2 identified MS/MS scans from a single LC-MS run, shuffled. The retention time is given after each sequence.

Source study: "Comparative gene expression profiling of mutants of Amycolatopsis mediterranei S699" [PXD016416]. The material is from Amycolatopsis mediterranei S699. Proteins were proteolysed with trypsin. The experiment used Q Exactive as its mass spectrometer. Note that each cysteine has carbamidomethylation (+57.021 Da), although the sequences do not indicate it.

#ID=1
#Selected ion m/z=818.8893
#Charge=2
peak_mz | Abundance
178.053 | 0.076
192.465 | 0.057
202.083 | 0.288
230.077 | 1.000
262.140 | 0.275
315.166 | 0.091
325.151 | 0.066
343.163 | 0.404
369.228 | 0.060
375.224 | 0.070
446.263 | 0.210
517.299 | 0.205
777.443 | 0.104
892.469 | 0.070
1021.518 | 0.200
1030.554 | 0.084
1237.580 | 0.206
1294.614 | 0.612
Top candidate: NDIGSEEDFLAAIDK
Confidence in the match: firm, 99%
Fragment assignments: {"a2": 202.083, "b2": 230.077, "y2": 262.140, "a3": 315.166, "b3-H2O": 325.151, "b3": 343.163, "y3": 375.224, "y4": 446.263, "y5": 517.299, "y7": 777.443, "y8": 892.469, "y9": 1021.518, "y11": 1237.580, "y12": 1294.614}
RT: 50.6 min

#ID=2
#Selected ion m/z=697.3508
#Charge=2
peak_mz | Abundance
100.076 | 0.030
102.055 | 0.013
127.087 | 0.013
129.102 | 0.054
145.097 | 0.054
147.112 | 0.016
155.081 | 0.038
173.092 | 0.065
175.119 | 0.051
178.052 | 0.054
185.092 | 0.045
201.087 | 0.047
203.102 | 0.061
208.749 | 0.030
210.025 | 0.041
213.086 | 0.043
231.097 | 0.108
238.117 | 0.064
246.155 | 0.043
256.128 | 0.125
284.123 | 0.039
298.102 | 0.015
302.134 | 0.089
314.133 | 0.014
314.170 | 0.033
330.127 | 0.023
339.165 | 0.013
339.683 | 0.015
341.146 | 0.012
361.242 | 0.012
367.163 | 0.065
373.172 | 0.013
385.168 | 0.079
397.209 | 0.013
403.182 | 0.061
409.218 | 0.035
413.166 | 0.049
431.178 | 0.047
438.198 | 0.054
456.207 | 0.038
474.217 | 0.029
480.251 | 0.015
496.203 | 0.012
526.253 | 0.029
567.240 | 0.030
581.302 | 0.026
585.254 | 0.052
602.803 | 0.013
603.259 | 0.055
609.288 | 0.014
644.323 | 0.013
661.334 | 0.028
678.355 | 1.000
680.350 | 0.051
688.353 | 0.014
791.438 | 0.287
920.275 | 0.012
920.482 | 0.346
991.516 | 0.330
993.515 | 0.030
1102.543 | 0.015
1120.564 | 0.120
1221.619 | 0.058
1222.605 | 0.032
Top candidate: ATTEAELPTAYAR
Confidence in the match: firm, 99%
Fragment assignments: {"imm(E)": 102.055, "a2": 145.097, "b2-H2O": 155.081, "b2": 173.092, "y1": 175.119, "int(TT-H2O)": 185.092, "int(EA)": 201.087, "int(TT)": 203.102, "int(TE-H2O)": 213.086, "int(TE)": 231.097, "y2": 246.155, "b3-H2O": 256.128, "int(TEA-H2O)": 284.123, "int(TEA)": 302.134, "int(AEL)": 314.170, "int(EAE)": 330.127, "y6 2+": 339.683, "b4-H2O": 385.168, "b4": 403.182, "y3": 409.218, "int(TEAE)": 431.178, "b5-H2O": 456.207, "b5": 474.217, "y4": 480.251, "y5": 581.302, "b6-H2O": 585.254, "b6": 603.259, "y6-NH3": 661.334, "y6": 678.355, "y7": 791.438, "y8": 920.482, "y9": 991.516, "y10-H2O": 1102.543, "y10": 1120.564, "y11": 1221.619}
RT: 41.2 min